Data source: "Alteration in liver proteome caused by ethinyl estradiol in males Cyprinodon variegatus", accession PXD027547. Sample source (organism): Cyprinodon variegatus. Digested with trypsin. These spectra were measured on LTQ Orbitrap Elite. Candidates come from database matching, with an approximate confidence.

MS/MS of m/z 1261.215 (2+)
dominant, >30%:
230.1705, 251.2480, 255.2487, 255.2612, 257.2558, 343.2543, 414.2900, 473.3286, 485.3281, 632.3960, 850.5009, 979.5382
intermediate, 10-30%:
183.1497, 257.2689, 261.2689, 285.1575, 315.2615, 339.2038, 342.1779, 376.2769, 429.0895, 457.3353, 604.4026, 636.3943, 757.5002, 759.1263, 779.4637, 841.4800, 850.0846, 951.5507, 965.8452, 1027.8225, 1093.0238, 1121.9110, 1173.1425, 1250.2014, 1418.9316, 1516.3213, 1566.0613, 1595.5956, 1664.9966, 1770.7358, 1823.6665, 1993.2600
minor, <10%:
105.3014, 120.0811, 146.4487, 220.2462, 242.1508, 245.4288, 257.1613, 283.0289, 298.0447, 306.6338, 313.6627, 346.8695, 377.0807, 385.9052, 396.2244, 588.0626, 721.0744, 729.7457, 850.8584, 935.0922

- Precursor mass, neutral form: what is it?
  It is 2520.415 Da, since (m/z − 1.00728) × 2 gives that value.

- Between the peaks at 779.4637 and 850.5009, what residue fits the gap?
  Taking the difference yields 71.0372, in agreement with alanine (A), residue mass 71.0371.

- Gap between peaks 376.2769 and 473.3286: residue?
  Gap of 97.0517 observed, consistent with residue mass 97.0528 for proline (P).

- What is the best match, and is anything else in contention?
  1) (tmt)-IAAFFAEPIQGVGGAVQYPK(tmt)	near certain

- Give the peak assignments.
  y1 = 376.28; y2 = 473.33; y3 = 636.39; b1 = 343.25; b2 = 414.29; b3 = 485.33; b4 = 632.40; b5 = 779.46; b6 = 850.50; b7 = 979.54; a1 = 315.26; a3 = 457.34; a4 = 604.40; a7 = 951.55; int. QGV = 285.16; int. PIQ = 339.20; int. QGVG = 342.18; int. PIQG = 396.22; imm. F = 120.08; intact tag = 230.17

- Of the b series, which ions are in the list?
  b1, b2, b3, b4, b5, b6 and b7.

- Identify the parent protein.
  Alanine--glyoxylate aminotransferase 2, mitochondrial (A0A3Q2D6X2), residues 287 to 306 (shared; other genes: 1).